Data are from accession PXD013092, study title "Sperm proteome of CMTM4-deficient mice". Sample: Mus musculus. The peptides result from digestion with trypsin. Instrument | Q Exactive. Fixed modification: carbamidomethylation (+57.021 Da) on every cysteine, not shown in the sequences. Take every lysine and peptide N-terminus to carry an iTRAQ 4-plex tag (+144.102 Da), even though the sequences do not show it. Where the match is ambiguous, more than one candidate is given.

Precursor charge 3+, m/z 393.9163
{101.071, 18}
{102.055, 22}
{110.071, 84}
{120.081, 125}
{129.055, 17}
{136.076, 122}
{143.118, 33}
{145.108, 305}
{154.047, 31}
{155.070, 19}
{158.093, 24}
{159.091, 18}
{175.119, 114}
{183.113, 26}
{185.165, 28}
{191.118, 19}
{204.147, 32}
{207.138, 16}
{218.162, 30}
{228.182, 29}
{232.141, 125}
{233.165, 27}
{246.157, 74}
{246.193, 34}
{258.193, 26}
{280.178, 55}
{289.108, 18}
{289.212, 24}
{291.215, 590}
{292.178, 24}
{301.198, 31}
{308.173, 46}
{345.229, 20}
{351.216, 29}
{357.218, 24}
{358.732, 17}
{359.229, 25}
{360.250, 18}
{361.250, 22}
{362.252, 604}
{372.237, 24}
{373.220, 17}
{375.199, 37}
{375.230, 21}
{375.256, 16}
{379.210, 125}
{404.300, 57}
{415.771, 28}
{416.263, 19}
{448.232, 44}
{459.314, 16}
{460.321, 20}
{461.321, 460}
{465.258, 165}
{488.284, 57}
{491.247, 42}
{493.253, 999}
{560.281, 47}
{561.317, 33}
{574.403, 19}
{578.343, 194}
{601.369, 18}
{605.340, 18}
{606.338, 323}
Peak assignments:
ion	m/z
imm F	120.081
intact tag	145.108
a1	204.147
b1	232.141
y1	291.215
y2-NH3	345.229
a2	351.216
y2	362.252
b2	379.210
y3	461.321
a3	465.258
FNLI internal	488.284
b3	493.253
y4	574.403
a4	578.343
b4	606.338
Proposed sequence: SFNLIVAK, probability 99%
Molecular formula: C50[13C]6H94N12[15N]2O13 | Calculated mass: 1178.7267 Da | Precursor error: +0.3 ppm | Matched intensity: 73% | Cleavages seen: 7 of 7 | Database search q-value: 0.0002 | Protein: Carnitine O-palmitoyltransferase 2, mitochondrial (Cpt2, P52825) | Residues whose order the peaks leave open: none